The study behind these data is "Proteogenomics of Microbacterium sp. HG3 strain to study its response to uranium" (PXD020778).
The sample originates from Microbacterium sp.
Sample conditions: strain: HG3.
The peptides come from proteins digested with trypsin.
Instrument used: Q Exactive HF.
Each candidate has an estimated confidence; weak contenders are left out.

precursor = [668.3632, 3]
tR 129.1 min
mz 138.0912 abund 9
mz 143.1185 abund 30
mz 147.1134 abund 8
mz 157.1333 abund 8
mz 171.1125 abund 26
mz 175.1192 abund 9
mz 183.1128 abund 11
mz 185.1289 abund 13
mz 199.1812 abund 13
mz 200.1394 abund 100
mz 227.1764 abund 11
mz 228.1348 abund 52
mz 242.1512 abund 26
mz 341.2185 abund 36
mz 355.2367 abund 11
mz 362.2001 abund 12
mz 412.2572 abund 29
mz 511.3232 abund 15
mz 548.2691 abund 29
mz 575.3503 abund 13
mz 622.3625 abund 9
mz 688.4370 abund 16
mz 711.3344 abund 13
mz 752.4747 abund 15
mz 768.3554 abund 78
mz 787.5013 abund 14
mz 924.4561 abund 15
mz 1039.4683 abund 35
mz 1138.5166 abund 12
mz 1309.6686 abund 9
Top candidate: NLIAVAIGIVDGVGYGENTK
Conf.: 99%
Molecular formula: C89H147N23O29
Monoisotopic mass: 2002.0735 Da
Mass error: -2.9 ppm
Bond coverage: 12 of 19
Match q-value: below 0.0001
Observed mass: 2002.068 Da
Peak annotations:
mz 138.0912 abund 9 (?)
mz 143.1185 abund 30 (int AV-CO)
mz 147.1134 abund 8 (y1)
mz 157.1333 abund 8 (int IA-CO)
mz 171.1125 abund 26 (int AV)
mz 175.1192 abund 9 (?)
mz 183.1128 abund 11 (?)
mz 185.1289 abund 13 (int IA)
mz 199.1812 abund 13 (int LI-CO)
mz 200.1394 abund 100 (a2)
mz 227.1764 abund 11 (int LI)
mz 228.1348 abund 52 (b2)
mz 242.1512 abund 26 (int AVA)
mz 341.2185 abund 36 (b3)
mz 355.2367 abund 11 (int IAVA)
mz 362.2001 abund 12 (y3)
mz 412.2572 abund 29 (b4)
mz 511.3232 abund 15 (b5)
mz 548.2691 abund 29 (y5)
mz 575.3503 abund 13 (?)
mz 622.3625 abund 9 (?)
mz 688.4370 abund 16 (?)
mz 711.3344 abund 13 (y6)
mz 752.4747 abund 15 (b8)
mz 768.3554 abund 78 (y7)
mz 787.5013 abund 14 (?)
mz 924.4561 abund 15 (y9)
mz 1039.4683 abund 35 (y10)
mz 1138.5166 abund 12 (?)
mz 1309.6686 abund 9 (?)